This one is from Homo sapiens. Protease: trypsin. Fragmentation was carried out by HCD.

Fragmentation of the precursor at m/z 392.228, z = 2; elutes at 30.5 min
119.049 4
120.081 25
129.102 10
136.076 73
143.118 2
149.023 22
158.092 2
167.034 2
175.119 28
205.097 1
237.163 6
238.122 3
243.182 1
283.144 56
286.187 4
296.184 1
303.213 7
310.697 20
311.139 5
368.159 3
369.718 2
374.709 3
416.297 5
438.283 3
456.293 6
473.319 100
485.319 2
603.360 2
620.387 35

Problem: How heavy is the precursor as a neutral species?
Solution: Subtract 1.00728 from the m/z and multiply the result by 2: 782.441 Da.

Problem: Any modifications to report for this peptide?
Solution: No, none.

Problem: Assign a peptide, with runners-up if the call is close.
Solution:
1. YFGIKR - 99%

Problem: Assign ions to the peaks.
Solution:
473.32,y4
136.08,Imm-Y
283.14,a2
620.39,y5
175.12,y1
120.08,Imm-F
310.70,y5^2+
303.21,y2
237.16,y4^2+
456.29,y4-NH3
311.14,b2
416.30,y3
286.19,y2-NH3
368.16,b3
603.36,y5-NH3
158.09,y1-NH3
205.10,int FG

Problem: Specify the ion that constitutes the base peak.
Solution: The signal at m/z 473.319 corresponds to y4, namely the last 4 residues (GIKR), charge 1+.

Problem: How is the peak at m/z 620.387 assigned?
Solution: mz=620.387; ion=y5; description=the last 5 residues (FGIKR), charge 1+

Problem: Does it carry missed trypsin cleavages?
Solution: 1 (after K5).